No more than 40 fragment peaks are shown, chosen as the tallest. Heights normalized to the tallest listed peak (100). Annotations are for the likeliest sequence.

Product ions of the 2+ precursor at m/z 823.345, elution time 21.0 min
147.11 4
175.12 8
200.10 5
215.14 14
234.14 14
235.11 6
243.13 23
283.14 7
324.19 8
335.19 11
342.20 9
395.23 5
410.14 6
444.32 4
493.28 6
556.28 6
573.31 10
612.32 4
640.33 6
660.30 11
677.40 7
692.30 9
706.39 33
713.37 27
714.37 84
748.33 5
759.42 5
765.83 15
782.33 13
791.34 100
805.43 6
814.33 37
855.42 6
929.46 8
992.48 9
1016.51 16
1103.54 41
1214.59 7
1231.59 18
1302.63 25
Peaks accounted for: 147.11 [y1] | 234.14 [y2] | 335.19 [y3] | 640.33 [y6] | 855.42 [y8] | 992.48 [y9] | 692.30 [y12^2] | 765.83 [y13^2] | 410.14 [b3] | 660.30 [y12-CH4SO^2] | 235.11 [a2] | 791.34 [p-CH4SO^2] | 814.33 [p-H2O^2]
Ranking:
1. DFM[Oxidation]EDHNTGTFTSK [very strong]
Chemical formula: C69H100N18O27S; Explained intensity: 37%

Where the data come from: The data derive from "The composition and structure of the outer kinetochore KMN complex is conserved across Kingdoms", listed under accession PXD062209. The sample was sourced from Arabidopsis thaliana. Arabidopsis cell cultures expressing GSrhino-tagged baits; GSrhino affinity pull-down, on-bead tryptic digestion; LC-MS/MS on Q Exactive; NSAF-based filtering against a control AP-MS dataset. Sample details: material: cell suspension culture; extract: GSrhino affinity purification, on-bead digest. Digestion enzyme: trypsin. The measurements were made on Q Exactive.